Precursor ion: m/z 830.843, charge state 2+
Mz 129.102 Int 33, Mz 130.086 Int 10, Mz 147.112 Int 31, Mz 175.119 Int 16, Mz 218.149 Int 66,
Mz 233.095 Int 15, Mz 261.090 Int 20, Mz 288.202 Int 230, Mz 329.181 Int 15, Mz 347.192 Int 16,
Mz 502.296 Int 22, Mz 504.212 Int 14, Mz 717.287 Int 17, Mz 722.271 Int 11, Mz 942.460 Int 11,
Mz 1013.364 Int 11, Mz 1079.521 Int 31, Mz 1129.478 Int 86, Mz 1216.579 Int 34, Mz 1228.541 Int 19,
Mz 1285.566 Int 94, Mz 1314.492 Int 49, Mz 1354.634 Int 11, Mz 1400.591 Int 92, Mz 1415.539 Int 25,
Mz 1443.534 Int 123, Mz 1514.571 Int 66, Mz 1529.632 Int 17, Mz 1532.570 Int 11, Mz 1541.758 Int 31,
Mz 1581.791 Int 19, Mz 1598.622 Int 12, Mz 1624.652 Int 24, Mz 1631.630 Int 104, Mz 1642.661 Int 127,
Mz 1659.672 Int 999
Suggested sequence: MEDGVGC(+57.02)LETAEEAK, carrying a sodium ion in place of a proton (+21.982 Da) at an undetermined site (confidence 0.90)
From protein: Myosin-9 (Myh9, Q8VDD5) | Protein positions: 1373-1387 | Taxon: Mus musculus
Explained peaks:
Mz 129.102 Int 33 "y1-H2O", Mz 130.086 Int 10 "y1-NH3", Mz 147.112 Int 31 "y1", Mz 175.119 Int 16 "?", Mz 218.149 Int 66 "y2",
Mz 233.095 Int 15 "a2", Mz 261.090 Int 20 "b2", Mz 288.202 Int 230 "?", Mz 329.181 Int 15 "y3-H2O", Mz 347.192 Int 16 "y3",
Mz 502.296 Int 22 "?", Mz 504.212 Int 14 "?", Mz 717.287 Int 17 "?", Mz 722.271 Int 11 "?", Mz 942.460 Int 11 "?",
Mz 1013.364 Int 11 "b9", Mz 1079.521 Int 31 "?", Mz 1129.478 Int 86 "y10", Mz 1216.579 Int 34 "?", Mz 1228.541 Int 19 "y11",
Mz 1285.566 Int 94 "y12", Mz 1314.492 Int 49 "b12", Mz 1354.634 Int 11 "?", Mz 1400.591 Int 92 "y13", Mz 1415.539 Int 25 "a13",
Mz 1443.534 Int 123 "b13", Mz 1514.571 Int 66 "b14", Mz 1529.632 Int 17 "y14", Mz 1532.570 Int 11 "?", Mz 1541.758 Int 31 "?",
Mz 1581.791 Int 19 "?", Mz 1598.622 Int 12 "?", Mz 1624.652 Int 24 "?", Mz 1631.630 Int 104 "?", Mz 1642.661 Int 127 "?",
Mz 1659.672 Int 999 "?"

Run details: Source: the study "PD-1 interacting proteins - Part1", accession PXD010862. Sample: Mus musculus. Conditions of this sample: material: CD4+ effector T cells; extract: Strep-Tactin affinity purification of PD-1 complexes. Proteins were subjected to digestion with trypsin. Tandem mass spectra were obtained on Orbitrap Fusion Lumos. Peaks come from MaxQuant's processed lists, in which most multiply charged fragments are given as 1+.